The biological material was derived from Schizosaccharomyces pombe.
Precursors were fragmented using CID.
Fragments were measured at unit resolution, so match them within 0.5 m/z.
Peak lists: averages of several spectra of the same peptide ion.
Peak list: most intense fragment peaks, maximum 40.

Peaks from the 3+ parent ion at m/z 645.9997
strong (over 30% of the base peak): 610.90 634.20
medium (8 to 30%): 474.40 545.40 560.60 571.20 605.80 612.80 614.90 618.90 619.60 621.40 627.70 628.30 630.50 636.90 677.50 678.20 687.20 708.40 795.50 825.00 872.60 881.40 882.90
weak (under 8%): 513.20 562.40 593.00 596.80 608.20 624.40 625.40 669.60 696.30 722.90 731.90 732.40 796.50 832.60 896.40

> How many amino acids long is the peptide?
Residues: 17.

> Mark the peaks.
474.40 y4, 545.40 y5 +A, 708.40 y6 +Y, 795.50 y7 +S, 896.40 y8 +T, 630.50 y11++ +TDM[+15.9949], 687.20 y12++ +L, 677.50 b6, 614.90 b11++, 731.90 b13++ +YA, 825.00 b15++ +DA, 562.40 b10-H2O++, 722.90 b13-H2O++, 872.60 b16-H2O++, 796.50 y7 isotope

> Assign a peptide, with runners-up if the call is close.
HVLTILTDM[+15.9949]TSYADALR
Estimated probability: 99%

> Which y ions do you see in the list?
y4, y5, y6, y7, y8, y11 and y12.

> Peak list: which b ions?
b6, b11, b13 and b15.